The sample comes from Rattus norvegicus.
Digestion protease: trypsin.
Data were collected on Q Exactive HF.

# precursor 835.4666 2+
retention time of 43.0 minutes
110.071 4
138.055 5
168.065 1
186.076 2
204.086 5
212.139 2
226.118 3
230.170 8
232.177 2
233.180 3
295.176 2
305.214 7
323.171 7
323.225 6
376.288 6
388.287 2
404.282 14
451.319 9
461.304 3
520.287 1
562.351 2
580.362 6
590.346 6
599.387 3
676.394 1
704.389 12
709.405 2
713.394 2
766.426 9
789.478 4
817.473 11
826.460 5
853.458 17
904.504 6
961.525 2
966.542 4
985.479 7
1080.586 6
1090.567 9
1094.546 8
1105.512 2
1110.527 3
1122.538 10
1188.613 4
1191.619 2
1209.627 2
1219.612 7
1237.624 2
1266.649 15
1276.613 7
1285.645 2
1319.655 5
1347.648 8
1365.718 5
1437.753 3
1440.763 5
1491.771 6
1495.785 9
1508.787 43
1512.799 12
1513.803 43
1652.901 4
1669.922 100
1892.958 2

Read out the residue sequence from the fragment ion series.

Converting the precursor at m/z 835.4666 (2+) to neutral mass gives 1668.919 Da.

From the C-terminus, the y series, with water plus one proton (19.018) as its origin:
y1 451.319: +432.301 = K(+304.21)
y2 580.362: +129.043 = E
y3 709.405: +129.043 = E
y4 766.426: +57.021 = G
y5 853.458: +87.032 = S
y6 966.542: +113.084 = L/I
y7 1080.586: +114.044 = N
y8 1209.627: +129.041 = E
y9 1266.649: +57.022 = G
What remains between the final y ion and the whole peptide (MH+)? 403.28 = V with the terminal +304.21

Series: b; read from: N-terminus; start: a proton (1.007):
b1 404.282: +403.275 = V with the terminal +304.21
b2 461.304: +57.022 = G
b3 590.346: +129.042 = E
b4 704.389: +114.043 = N
b5 817.473: +113.084 = L/I
b6 904.504: +87.031 = S
b7 961.525: +57.021 = G
b8 1090.567: +129.042 = E
b9 1219.612: +129.045 = E
Difference between MH+ less water and the last b ion: 432.30 = K(+304.21)

With a calculated mass of 1668.918 Da, [TMTpro]-VGENISGEEK[TMTpro] is the matched peptide. Note that the steps do not separate L from I.

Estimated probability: 99%
Interpreted peaks:
1669.922 prec
853.458 y5
1266.649 y9
404.282 b1
704.389 b4
817.473 b5
766.426 y4
1090.567 b8
451.319 y1
305.214 whole tag
1219.612 b9
904.504 b6
580.362 y2
590.346 b3
1080.586 y7
376.288 a1
826.460 prec-H2O 2+
966.542 y6
789.478 a5
461.304 b2
709.405 y3
562.351 a3
961.525 b7
1191.619 y8-H2O
1209.627 y8
676.394 a4